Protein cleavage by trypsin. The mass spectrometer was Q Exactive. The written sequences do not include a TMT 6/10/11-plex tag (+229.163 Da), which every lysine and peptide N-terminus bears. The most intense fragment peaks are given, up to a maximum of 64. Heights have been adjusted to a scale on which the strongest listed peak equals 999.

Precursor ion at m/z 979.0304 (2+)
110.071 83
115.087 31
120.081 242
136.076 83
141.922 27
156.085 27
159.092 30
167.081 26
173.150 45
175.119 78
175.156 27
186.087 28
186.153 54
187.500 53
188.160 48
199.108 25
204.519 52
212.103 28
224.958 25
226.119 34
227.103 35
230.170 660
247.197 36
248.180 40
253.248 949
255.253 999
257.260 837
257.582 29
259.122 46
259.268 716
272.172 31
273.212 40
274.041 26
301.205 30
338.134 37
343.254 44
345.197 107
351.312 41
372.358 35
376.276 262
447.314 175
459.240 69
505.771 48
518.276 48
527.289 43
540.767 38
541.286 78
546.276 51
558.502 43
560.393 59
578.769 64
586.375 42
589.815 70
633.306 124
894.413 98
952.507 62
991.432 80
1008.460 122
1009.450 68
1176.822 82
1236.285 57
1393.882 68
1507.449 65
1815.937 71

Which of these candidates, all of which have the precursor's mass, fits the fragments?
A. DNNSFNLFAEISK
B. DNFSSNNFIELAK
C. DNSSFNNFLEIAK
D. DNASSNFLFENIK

Final answer: C, DNSSFNNFLEIAK. Matched b and y ion counts: 3 for A, 7 for B, 9 for C and 3 for D.

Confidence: very strong, 99%
Identified fragments:
m/z 230.170: whole tag
m/z 376.276: y1
m/z 120.081: F immonium
m/z 447.314: y2
m/z 633.306: b4
m/z 1008.460: b7
m/z 345.197: b1
m/z 894.413: b6
m/z 991.432: b7-NH3
m/z 459.240: b2
m/z 560.393: y3
m/z 546.276: b3
m/z 518.276: a3